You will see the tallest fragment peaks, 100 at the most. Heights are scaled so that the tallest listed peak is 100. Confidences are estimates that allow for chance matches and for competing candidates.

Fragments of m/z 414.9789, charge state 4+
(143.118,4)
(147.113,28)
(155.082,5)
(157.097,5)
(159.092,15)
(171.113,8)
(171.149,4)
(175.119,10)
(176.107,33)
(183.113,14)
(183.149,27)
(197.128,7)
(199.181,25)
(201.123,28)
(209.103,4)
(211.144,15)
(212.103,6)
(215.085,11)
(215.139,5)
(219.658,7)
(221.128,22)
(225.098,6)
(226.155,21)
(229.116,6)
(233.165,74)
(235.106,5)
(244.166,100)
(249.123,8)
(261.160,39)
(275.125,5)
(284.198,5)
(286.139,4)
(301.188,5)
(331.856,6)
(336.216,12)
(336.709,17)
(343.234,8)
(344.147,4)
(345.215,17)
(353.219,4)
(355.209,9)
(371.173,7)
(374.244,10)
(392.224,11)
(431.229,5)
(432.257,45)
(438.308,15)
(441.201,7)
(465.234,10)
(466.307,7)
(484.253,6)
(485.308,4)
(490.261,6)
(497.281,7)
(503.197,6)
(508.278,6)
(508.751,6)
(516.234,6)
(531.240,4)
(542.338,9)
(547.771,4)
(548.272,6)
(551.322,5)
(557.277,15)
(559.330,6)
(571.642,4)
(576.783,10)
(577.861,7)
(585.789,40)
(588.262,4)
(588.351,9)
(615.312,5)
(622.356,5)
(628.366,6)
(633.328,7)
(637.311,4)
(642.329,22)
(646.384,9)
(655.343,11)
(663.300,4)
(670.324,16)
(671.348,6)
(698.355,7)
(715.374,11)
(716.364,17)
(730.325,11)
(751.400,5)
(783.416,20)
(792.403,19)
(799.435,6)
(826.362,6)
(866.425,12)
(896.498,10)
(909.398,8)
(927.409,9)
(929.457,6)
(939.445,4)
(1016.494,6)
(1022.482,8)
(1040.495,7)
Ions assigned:
147.113,y1 +K
244.166,y2 +P
345.215,y3 +T
508.278,y4 +Y
655.343,y5 +F
792.403,y6 +H
929.457,y7 +H
465.234,y7++
1016.494,y8 +S
508.751,y8++
557.277,y9++ +P
585.789,y10++ +G
642.329,y11++ +L
261.160,b2 +IF
374.244,b3 +L
226.155,y2-H2O
490.261,y4-H2O
548.272,y9-H2O++
576.783,y10-H2O++
633.328,y11-H2O++
233.165,a2
284.198,int LLG
Ranked matches:
1) IFLLGPSHHFYTPK	99%
Modified residues: none
Theoretical neutral mass: 1655.8824 Da
Error: +2.5 ppm
Matched intensity: 39%
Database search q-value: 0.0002
Precursor neutral mass: 1655.886 Da
Order not shown by the fragments: I1-F2

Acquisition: Source organism: Arabidopsis thaliana. Sample conditions: strain: Columbia-0; material: germinating seeds; genotype: wild type; extract: total protein, chloroform/methanol precipitation, tryptic digest. The protease here was trypsin. Instrument = Q Exactive HF; fragmentation = HCD.